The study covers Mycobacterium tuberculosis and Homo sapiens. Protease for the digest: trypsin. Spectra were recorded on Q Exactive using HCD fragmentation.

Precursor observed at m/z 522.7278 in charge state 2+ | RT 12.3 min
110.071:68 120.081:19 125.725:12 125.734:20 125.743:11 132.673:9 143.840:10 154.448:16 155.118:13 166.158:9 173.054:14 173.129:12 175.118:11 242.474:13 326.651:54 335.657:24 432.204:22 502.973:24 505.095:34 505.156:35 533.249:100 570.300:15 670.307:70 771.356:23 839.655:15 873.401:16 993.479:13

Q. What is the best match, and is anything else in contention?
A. GDTTHTC(+57.02)PR
Confidence: 0.99

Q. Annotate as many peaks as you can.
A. 110.071 -> Imm-H, 173.054 -> b2, 175.118 -> y1, 326.651 -> y5-H2O²⁺, 335.657 -> y5²⁺, 432.204 -> y3, 533.249 -> y4, 670.307 -> y5, 771.356 -> y6

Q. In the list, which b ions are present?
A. b2.

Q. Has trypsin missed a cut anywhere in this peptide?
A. Missed cleavages: none.

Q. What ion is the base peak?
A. m/z 533.249 is y4: the last 4 residues (TCPR), charge 1+.